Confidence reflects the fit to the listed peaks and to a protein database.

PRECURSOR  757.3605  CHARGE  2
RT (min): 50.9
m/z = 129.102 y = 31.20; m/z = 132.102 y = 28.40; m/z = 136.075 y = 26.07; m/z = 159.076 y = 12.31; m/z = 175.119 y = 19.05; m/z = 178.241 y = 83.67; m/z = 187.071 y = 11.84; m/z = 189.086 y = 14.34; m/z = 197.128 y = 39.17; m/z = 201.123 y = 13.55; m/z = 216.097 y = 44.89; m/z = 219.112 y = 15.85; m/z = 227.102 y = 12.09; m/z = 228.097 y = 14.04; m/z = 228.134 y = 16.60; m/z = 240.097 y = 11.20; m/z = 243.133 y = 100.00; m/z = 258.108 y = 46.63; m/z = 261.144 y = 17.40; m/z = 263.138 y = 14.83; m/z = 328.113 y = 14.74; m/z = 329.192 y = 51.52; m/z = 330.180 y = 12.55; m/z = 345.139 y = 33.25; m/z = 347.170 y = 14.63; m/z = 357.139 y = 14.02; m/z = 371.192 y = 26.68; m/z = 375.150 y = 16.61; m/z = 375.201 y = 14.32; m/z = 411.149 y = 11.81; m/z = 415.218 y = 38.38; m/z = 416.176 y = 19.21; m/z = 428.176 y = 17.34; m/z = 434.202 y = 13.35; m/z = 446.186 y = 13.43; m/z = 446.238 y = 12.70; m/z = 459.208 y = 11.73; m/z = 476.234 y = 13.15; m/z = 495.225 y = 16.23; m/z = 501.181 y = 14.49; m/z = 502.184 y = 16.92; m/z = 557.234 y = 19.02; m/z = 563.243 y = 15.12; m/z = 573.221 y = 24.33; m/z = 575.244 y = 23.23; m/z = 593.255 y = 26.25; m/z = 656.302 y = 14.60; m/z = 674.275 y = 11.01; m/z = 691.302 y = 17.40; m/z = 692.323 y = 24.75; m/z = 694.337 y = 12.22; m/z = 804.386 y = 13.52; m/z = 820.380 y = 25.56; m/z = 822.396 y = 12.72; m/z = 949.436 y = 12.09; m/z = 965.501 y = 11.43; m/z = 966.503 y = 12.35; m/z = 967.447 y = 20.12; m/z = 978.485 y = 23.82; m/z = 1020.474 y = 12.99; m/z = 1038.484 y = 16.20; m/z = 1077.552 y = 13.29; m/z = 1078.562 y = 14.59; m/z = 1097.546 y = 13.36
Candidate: STGEAFVQFASQEI
ID confidence: high, 99%
Precursor mass error: -2.1 ppm; Bond coverage: 10 of 13; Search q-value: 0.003; Neutral mass: 1512.706 Da; Stretches of unproven order: S1-T2, G3-E4, S11-Q12
Assignments: [(132.10, "y1"), (261.14, "y2"), (476.23, "y4"), (694.34, "y6"), (822.40, "y7"), (189.09, "b2"), (375.15, "b4"), (446.19, "b5"), (593.26, "b6"), (692.32, "b7"), (820.38, "b8"), (967.45, "b9"), (1038.48, "b10"), (243.13, "y2-H2O"), (371.19, "y3-H2O"), (459.21, "y4-NH3"), (804.39, "y7-H2O"), (228.10, "b3-H2O"), (357.14, "b4-H2O"), (428.18, "b5-H2O"), (575.24, "b6-H2O"), (949.44, "b9-H2O"), (1020.47, "b10-H2O"), (240.10, "int(GEA-H2O)"), (258.11, "int(GEA)"), (345.14, "int(SQE)"), (347.17, "int(QFA)"), (375.20, "int(FVQ)"), (416.18, "int(ASQE)"), (434.20, "int(QFAS)"), (446.24, "int(AFVQ)")]

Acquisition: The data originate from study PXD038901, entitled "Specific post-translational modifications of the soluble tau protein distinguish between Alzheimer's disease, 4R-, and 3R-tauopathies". Sample from Homo sapiens. Sample details: material: post mortem brain cortex. Proteins were subjected to digestion with trypsin. Mass spectrometer Orbitrap Fusion Lumos, fragmentation HCD.